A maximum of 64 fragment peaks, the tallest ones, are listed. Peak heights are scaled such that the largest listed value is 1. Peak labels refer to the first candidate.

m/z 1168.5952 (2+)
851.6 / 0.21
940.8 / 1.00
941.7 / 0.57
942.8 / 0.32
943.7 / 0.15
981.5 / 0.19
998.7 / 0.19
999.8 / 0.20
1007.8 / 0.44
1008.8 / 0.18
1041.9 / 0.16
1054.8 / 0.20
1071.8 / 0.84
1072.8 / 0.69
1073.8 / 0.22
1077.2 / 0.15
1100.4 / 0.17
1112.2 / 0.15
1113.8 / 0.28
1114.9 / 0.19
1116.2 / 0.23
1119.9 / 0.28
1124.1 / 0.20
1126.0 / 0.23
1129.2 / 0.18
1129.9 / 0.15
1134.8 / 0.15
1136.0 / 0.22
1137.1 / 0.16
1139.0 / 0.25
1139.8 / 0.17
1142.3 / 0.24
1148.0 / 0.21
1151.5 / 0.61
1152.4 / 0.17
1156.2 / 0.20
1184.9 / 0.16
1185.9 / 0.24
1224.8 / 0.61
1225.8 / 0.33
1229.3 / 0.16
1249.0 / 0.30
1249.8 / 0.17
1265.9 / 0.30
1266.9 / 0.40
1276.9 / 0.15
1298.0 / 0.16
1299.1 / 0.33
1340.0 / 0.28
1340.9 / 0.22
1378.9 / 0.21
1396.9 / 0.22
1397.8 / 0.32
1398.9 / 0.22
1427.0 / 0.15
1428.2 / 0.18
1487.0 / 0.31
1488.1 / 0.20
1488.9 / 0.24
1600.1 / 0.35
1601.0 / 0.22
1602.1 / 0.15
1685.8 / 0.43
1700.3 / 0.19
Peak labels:
* 940.8 = y8
* 1071.8 = y9 +M
* 1184.9 = y10 +I
* 1298.0 = y11 +L
* 1427.0 = y12 +E
* 1265.9 = b13
* 1396.9 = b14 +M
* 1378.9 = b14-18
* 941.7 = y8 isotope
* 1072.8 = y9 isotope
Putative peptide: TGYSTQGSGAELIMPILDNQLK
Match confidence: 0.90
Modifications: none
Elemental formula: C101H166N26O35S
Calculated monoisotopic mass: 2335.1730 Da
Precursor mass error: +1.2 ppm
Share of listed intensity explained: 25%
Bond coverage: 5 of 21
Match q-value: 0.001
Measured neutral mass: 2335.176 Da
Stretches of unproven order: T1-A10, P15-K22

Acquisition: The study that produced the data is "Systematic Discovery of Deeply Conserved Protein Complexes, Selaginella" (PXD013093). Derived from Selaginella moellendorffii. Sample conditions: run type: fraction series; material: green tissue; extract: native protein extract, size exclusion chromatography; fraction: SEC fraction 04. Cleavage enzyme: trypsin. The instrument used was Orbitrap Fusion Lumos. Low-resolution MS/MS; allow 0.5 m/z on fragment masses.